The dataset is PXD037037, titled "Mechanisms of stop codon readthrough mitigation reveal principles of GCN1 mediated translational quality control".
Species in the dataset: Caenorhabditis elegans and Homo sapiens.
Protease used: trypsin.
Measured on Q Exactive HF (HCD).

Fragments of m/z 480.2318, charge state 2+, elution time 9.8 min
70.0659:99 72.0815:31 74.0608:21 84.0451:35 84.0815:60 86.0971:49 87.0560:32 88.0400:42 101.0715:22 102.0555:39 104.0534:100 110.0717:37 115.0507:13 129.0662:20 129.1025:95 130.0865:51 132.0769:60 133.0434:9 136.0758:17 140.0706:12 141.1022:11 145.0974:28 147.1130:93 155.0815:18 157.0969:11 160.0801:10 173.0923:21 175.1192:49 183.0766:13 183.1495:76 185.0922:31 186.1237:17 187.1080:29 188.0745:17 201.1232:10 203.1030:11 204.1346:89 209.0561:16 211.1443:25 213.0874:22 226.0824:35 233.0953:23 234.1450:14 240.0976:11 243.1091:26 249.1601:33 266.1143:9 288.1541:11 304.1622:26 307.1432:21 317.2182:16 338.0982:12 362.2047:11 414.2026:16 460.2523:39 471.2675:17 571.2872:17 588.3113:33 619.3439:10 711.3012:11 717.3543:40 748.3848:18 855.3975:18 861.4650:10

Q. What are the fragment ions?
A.
- 175.1192: y1
- 717.3543: y6
- 460.2523: y4
- 102.0555: E immonium
- 84.0451: E-H2O immonium
- 226.0824: b2-NH3
- 588.3113: y5
- 87.0560: a1
- 72.0815: V immonium
- 243.1091: b2
- 304.1622: y2
- 101.0715: Q immonium
- 571.2872: y5-NH3
- 414.2026: y7-H2O++

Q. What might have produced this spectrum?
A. NQEQGVER - 0.99

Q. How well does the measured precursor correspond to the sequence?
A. theoretical_mz=480.2307; error=+2.3 ppm.

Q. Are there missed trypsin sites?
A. No site was missed.